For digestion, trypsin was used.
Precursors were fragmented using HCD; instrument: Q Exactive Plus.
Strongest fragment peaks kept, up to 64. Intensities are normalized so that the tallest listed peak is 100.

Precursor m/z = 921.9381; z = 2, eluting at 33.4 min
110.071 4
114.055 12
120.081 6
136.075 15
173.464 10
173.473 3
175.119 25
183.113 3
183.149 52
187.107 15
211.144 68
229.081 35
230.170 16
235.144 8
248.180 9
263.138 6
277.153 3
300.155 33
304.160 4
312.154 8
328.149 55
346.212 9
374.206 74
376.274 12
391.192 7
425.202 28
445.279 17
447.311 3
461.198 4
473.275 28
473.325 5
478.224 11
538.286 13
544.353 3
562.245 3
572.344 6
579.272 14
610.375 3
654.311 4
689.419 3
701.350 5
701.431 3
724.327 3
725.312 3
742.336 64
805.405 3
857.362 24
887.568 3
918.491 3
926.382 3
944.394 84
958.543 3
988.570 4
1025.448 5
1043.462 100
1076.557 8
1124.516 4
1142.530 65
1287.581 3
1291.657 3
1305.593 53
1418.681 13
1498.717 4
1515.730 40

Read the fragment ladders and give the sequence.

The precursor sits at m/z 921.9381 with charge 2+, so the neutral mass is 1841.862 Da.

The y-ion series, read from the C-terminus, with a start of 19.018 (water plus a proton):
y1 175.119: +156.101 = R
y2 304.160: +129.041 = E
y3 391.192: +87.032 = S
y4 478.224: +87.032 = S
y5 579.272: +101.048 = T
y6 742.336: +163.064 = Y
y7 857.362: +115.026 = D
y8 944.394: +87.032 = S
y9 1043.462: +99.068 = V
y10 1142.530: +99.068 = V
y11 1305.593: +163.063 = Y
y12 1418.681: +113.088 = L/I
y13 1515.730: +97.049 = P
From the last y ion to the intact peptide (MH+): 327.14 = a gap, left open

b series, N-terminal residue first, counted from a proton (1.007):
b1 114.055: +113.048 = A with the terminal +42.01
b2 229.081: +115.026 = D
b3 328.149: +99.068 = V
b4 425.202: +97.053 = P
b5 538.286: +113.084 = L/I
b6 701.350: +163.064 = Y

The matched sequence, [+42.0106]-ADVPLYVVSDYTSSER, has a theoretical mass of 1841.868 Da. These steps cannot tell L from I.

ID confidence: confident
Fragment annotation: 175.119 (y1), 304.160 (y2), 391.192 (y3), 478.224 (y4), 579.272 (y5), 742.336 (y6), 857.362 (y7), 944.394 (y8), 1043.462 (y9), 1142.530 (y10), 1305.593 (y11), 1418.681 (y12), 1515.730 (y13), 114.055 (b1), 229.081 (b2), 328.149 (b3), 425.202 (b4), 538.286 (b5), 701.350 (b6), 461.198 (y4-NH3), 562.245 (y5-NH3), 724.327 (y6-H2O), 725.312 (y6-NH3), 926.382 (y8-H2O), 1025.448 (y9-H2O), 1124.516 (y10-H2O), 1287.581 (y11-H2O), 300.155 (a3), 183.149 (int(PL-CO)), 187.107 (int(VS)), 211.144 (int(PL)), 235.144 (int(YV-CO)), 263.138 (int(YV)), 277.153 (int(LY)), 312.154 (int(DVP)), 374.206 (int(PLY)), 473.275 (int(VPLY)), 572.344 (int(PLYVV)), 136.075 (imm Y)